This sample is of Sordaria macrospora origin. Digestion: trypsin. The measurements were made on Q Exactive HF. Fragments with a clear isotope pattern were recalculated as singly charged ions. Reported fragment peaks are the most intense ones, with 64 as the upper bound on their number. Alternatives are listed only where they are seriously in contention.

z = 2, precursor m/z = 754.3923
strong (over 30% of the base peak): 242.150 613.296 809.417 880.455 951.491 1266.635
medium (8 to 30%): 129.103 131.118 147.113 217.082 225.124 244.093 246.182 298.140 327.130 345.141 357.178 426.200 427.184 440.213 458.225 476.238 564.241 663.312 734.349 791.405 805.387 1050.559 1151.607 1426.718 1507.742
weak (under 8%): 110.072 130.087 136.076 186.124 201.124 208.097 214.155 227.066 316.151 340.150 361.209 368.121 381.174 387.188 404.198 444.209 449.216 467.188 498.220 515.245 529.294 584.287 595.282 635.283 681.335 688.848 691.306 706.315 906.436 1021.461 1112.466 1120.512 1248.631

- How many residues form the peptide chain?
  Residue count: 14.

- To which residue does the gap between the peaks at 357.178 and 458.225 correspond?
  Observed 101.047, residue mass 101.048, matched to threonine (T).

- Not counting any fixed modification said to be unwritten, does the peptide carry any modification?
  None to report.

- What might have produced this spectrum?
  1) IQDTVAAPVHDDVK | confident

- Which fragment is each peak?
  809.42 (y7), 951.49 (y9), 1266.64 (y12), 242.15 (b2), 880.46 (y8), 613.30 (y5), 357.18 (b3), 1050.56 (y10), 1151.61 (y11), 458.23 (b4), 440.21 (b4-H2O), 244.09 (QD internal), 246.18 (y2), 564.24 (PVHDD internal), 663.31 (PVHDDV internal), 225.12 (b2-NH3), 476.24 (y4), 298.14 (DTV-H2O internal), 129.10 (y1-H2O), 147.11 (y1), 327.13 (QDT-H2O internal), 791.41 (y7-H2O), 345.14 (QDT internal), 217.08 (DT internal), 110.07 (Imm-H), 449.22 (PVHD internal), 467.19 (VHDD internal), 387.19 (DTVA internal), 316.15 (DTV internal), 444.21 (QDTV internal), 368.12 (HDD internal), 130.09 (y1-NH3), 361.21 (y3), 595.28 (y5-H2O), 688.85 (y13-H2O++), 681.34 (b13++), 201.12 (TV internal), 1248.63 (y12-H2O), 214.16 (a2), 340.15 (b3-NH3)

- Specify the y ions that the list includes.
  y1, y2, y3, y4, y5, y7, y8, y9, y10, y11 and y12.

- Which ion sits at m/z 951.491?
  The peak at m/z 951.491 is assigned to y9, which represents the last 9 residues (AAPVHDDVK), charge 1+.

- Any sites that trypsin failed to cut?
  No, none.